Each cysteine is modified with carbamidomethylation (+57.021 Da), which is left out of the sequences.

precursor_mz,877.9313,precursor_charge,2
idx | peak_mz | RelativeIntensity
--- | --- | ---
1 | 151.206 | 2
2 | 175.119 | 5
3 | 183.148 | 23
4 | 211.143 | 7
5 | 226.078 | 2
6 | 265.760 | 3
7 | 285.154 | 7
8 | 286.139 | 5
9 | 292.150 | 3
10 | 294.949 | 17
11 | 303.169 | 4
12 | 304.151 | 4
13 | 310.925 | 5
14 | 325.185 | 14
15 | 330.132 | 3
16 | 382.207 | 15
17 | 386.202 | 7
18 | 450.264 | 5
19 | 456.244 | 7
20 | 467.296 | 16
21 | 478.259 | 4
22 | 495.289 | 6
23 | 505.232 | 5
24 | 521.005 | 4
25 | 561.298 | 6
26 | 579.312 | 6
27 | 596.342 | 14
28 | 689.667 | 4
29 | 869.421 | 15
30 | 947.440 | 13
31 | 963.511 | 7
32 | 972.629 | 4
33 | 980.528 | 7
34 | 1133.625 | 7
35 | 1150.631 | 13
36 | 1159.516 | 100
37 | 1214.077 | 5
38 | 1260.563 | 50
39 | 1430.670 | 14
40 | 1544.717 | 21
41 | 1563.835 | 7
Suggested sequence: PINGLTPDEEALSNER - firm, 99%
Chemical formula: C73H119N21O29
Calculated monoisotopic mass: 1753.8483 Da
Precursor error: -0.1 ppm
Order not fixed by the main ion series: P1-I2, P7-D8, E9-L12, S13-E15
Annotation: y1 175.119, a2 183.148, b2 211.143, int(ING) 285.154, b3 325.185, b4 382.207, int(NGLT) 386.202, a5 467.296, b5-17 478.259, b5 495.289, y4 505.232, b6-17 579.312, b6 596.342, p-17^2 869.421, y8 947.440, y10 1159.516, y11 1260.563, y13 1430.670, y14 1544.717

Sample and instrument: The sample was prepared from Homo sapiens. Sample conditions: run type: fraction series; strain: Jurkat; material: cell lysate; extract: ubiquitinated peptides (COFRADIC enrichment); method: Q Exactive. Fragmentation technique: HCD.